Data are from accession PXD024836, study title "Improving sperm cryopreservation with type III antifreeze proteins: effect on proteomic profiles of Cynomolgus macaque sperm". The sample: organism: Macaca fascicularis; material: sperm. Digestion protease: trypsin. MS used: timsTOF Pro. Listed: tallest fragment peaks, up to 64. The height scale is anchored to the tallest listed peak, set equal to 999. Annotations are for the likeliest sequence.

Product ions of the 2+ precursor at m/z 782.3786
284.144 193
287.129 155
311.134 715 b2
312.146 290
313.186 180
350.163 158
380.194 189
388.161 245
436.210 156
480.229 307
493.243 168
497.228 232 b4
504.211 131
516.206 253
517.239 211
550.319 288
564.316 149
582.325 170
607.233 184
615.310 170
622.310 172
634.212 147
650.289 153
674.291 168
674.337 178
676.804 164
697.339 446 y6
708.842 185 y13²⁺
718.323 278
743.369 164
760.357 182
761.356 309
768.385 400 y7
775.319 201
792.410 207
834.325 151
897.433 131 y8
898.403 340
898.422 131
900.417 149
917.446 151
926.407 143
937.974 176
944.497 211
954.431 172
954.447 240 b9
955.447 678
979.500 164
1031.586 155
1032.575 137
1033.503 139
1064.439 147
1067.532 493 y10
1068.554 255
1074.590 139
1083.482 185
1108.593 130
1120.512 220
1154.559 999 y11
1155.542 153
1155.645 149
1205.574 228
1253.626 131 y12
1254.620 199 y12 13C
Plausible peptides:
1. FYVSLGEASYAQTK (99%)
Modifications: none | Precursor mass error: -12.2 ppm | Intensity explained: 29% | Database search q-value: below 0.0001 | Order not fixed by the main ion series: L5-G6, Y10-K14